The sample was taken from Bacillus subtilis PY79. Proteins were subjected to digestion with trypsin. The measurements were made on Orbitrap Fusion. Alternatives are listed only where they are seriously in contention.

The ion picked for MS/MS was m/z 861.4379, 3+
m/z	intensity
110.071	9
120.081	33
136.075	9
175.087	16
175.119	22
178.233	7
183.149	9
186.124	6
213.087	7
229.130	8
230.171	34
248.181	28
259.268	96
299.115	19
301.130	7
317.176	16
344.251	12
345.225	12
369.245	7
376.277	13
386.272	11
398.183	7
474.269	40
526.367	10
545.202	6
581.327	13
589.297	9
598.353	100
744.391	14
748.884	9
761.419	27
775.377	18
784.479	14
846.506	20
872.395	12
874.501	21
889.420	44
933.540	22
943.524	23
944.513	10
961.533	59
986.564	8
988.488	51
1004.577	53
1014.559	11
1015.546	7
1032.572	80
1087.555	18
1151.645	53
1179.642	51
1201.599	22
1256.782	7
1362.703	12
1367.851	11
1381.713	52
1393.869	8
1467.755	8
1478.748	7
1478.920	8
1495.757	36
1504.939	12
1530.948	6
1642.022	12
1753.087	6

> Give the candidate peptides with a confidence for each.
(tmt)-RPDYISAFW(ox)NVVNWDEVAR
Confidence: 0.90

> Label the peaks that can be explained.
Imm-F at 120.081, Imm-Y at 136.075, y1 at 175.119, internal PD at 213.087, y2-NH3 at 229.130, tag ion at 230.171, internal NW at 301.130, y3 at 345.225, b1 at 386.272, y4 at 474.269, internal NWDE at 545.202, b3-NH3 at 581.327, y5 at 589.297, b3 at 598.353, b4-NH3 at 744.391, b4 at 761.419, y6 at 775.377, a5 at 846.506, y7-NH3 at 872.395, b5 at 874.501, y7 at 889.420, a6 at 933.540, b6-H2O at 943.524, b6-NH3 at 944.513, b6 at 961.533, y8 at 988.488, a7 at 1004.577, b7-H2O at 1014.559, b7-NH3 at 1015.546, b7 at 1032.572, y9 at 1087.555, a8 at 1151.645, b8 at 1179.642, y10 at 1201.599, b9 at 1381.713, a10 at 1467.755, b10 at 1495.757

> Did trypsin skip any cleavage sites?
There are none.

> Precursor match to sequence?
Taking 861.4378 as the calculated m/z, the error equals +0.1 ppm.

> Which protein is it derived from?
Superoxide dismutase [Mn] (sodA, P54375), residues 178 to 196.

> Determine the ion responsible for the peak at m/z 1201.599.
The peak at m/z 1201.599 belongs to y10, i.e. the last 10 residues (NVVNWDEVAR), charge 1+.